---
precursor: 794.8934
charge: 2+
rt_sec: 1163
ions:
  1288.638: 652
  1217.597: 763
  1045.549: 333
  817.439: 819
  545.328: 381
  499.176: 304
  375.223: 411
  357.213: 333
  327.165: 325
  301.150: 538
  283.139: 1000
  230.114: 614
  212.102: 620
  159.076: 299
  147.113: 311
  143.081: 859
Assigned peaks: 143.081 is b(2) | 147.113 is y(1) | 159.076 is int. AS | 212.102 is b(3)-H2O | 230.114 is b(3) | 283.139 is b(4)-H2O | 301.150 is b(4) | 357.213 is y(3)-H2O | 375.223 is y(3) | 545.328 is y(5) | 817.439 is y(8) | 1045.549 is y(10) | 1217.597 is y(12) | 1288.638 is y(13)
Proposed sequence: AASAAGDDLSNAAVEVK
Certainty: secure, 99%
Calculated monoisotopic mass: 1587.7740 Da; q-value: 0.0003

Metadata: Metaproteomic analysis of biological traces recovered from historical garments to identify proteins from humans, microbes and other organisms. Thirteen textile samples were analysed. The sample: material: biological traces on historical clothing; extract: SDS-PAGE single band, trypsin digest. The proteins were cleaved with trypsin. MS/MS acquired on Orbitrap Astral.